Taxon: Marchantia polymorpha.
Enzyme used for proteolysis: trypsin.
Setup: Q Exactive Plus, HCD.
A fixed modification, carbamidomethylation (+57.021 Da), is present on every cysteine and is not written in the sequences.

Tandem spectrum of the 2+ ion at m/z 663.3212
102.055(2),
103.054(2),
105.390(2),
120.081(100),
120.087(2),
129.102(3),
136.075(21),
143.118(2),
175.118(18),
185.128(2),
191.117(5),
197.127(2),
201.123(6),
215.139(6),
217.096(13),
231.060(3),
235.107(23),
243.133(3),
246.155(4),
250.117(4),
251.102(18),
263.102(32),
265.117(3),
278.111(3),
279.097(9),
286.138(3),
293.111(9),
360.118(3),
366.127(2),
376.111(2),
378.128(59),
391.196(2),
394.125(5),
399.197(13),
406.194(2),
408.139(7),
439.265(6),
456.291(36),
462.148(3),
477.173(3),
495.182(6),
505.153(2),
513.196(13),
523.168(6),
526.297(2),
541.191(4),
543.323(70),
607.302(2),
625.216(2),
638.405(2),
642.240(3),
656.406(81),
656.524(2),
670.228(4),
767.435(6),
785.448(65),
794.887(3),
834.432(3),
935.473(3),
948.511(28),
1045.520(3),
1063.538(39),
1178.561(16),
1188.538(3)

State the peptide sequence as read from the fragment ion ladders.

Precursor (2+) at m/z 663.3212: neutral mass 1324.628 Da.

y ions read from the C-terminal end; the starting point is water plus a proton (19.018):
y1 175.118: +156.100 = R
y2 246.155: +71.037 = A
y4 456.291: +210.136 = perhaps L/I + P (order unknown)
y5 543.323: +87.032 = S
y6 656.406: +113.083 = L/I
y7 785.448: +129.042 = E
y8 948.511: +163.063 = Y
y9 1063.538: +115.027 = D
y10 1178.561: +115.023 = D
From the last y ion to the intact peptide (MH+): 147.07 = F

Starting from a proton (1.007), the b series reads from the N-terminus:
b2 263.102: +262.095 = perhaps D + F, or M + M (order unknown)
b3 378.128: +115.026 = D
b4 541.191: +163.063 = Y
b5 670.228: +129.037 = E

What the steps support is FDDYELS(210.136 Da)AR; they leave the rest open. I and L are not distinguished.

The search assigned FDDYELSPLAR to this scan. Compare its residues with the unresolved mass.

210.136 = PL (calculated 210.137)
The whole peptide comes to 1324.630 Da, against 1324.628 measured.

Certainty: 0.99
Peak identities:
102.06 → immonium E
120.08 → immonium F
136.08 → immonium Y
175.12 → y1
185.13 → LA internal
201.12 → LS internal
215.14 → EL-CO internal
231.06 → DD internal
235.11 → a2
243.13 → EL internal
246.16 → y2
251.10 → DY-CO internal
263.10 → b2
265.12 → YE-CO internal
279.10 → DY internal
293.11 → YE internal
360.12 → b3-H2O
378.13 → b3
394.13 → DDY internal
406.19 → YEL internal
408.14 → DYE internal
439.27 → y4-NH3
456.29 → y4
513.20 → a4
523.17 → DDYE internal
526.30 → y5-NH3
541.19 → b4
543.32 → y5
642.24 → a5
656.41 → y6
670.23 → b5
767.44 → y7-H2O
785.45 → y7
948.51 → y8
1045.52 → y9-H2O
1063.54 → y9
1178.56 → y10